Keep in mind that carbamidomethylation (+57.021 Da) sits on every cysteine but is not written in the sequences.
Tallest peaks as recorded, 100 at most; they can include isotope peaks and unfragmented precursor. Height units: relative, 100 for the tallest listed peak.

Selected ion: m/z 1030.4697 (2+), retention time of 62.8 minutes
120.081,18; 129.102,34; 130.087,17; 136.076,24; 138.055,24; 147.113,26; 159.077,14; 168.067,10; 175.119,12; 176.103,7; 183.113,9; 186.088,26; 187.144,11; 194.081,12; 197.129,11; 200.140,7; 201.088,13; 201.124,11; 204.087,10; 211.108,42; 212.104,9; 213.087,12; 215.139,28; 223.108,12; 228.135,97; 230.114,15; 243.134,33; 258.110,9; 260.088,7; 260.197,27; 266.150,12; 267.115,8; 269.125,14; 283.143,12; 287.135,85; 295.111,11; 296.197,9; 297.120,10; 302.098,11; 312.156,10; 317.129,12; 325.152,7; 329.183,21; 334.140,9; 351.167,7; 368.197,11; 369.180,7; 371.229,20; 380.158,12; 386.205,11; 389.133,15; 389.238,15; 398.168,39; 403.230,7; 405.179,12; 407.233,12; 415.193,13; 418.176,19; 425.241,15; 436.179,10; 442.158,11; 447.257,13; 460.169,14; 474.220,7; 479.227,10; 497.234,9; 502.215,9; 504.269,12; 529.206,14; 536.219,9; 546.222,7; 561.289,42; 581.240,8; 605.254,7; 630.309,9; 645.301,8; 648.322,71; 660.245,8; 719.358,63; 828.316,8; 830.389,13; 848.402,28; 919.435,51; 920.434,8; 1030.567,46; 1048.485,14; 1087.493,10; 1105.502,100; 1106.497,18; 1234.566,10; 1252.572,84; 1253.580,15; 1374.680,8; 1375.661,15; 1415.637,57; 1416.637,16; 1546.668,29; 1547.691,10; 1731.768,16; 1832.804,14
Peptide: VQTGQMYFGEAEASGDELK (99%)
Chemical formula: C88H134N22O33S
Mass error: +2.1 ppm
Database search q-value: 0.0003
From protein: Uncharacterized protein (TDE_1930, Q73LD5)
Position in protein: 46-64
Organism: Treponema denticola
What each peak is:
ion	m/z
y1	147.113
y2	260.197
y3	389.238
y4	504.269
y5	561.289
y6	648.322
y7	719.358
y8	848.402
y9	919.435
y10	1048.485
y11	1105.502
y12	1252.572
y13	1415.637
y14	1546.668
y16	1731.768
y17	1832.804
b2	228.135
b3	329.183
b4	386.205
b6	645.301
y1-H2O	129.102
y1-NH3	130.087
y3-H2O	371.229
y6-H2O	630.309
y8-H2O	830.389
y11-H2O	1087.493
y12-H2O	1234.566
b2-NH3	211.108
b3-NH3	312.156
b4-H2O	368.197
b4-NH3	369.180
b5-NH3	497.234
a2	200.140
internal TG	159.077
internal GQ	186.088
internal EA	201.088
internal QT-H2O	212.104
internal EL-CO	215.139
internal QT	230.114
internal EL	243.134
internal GEA	258.110
internal SGD	260.088
internal MY-CO	267.115
internal QTG-H2O	269.125
internal QTG	287.135
internal MY	295.111
internal GDE	302.098
internal GQM	317.129
internal FGE	334.140
internal SGDE	389.133
internal FGEA	405.179
internal QTGQ	415.193
internal TGQM	418.176
imm. F	120.081
imm. Y	136.076
y9 isotope	920.434
y11 isotope	1106.497
y12 isotope	1253.580
y13 isotope	1416.637

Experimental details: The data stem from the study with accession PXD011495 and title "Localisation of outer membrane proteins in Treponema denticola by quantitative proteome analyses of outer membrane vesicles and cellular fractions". The sample material stems from Treponema denticola ATCC 35405. Sample details: strain: ATCC 35405. Protease used: trypsin. The peptide ions were fragmented by HCD; the mass spectrometer was Q Exactive.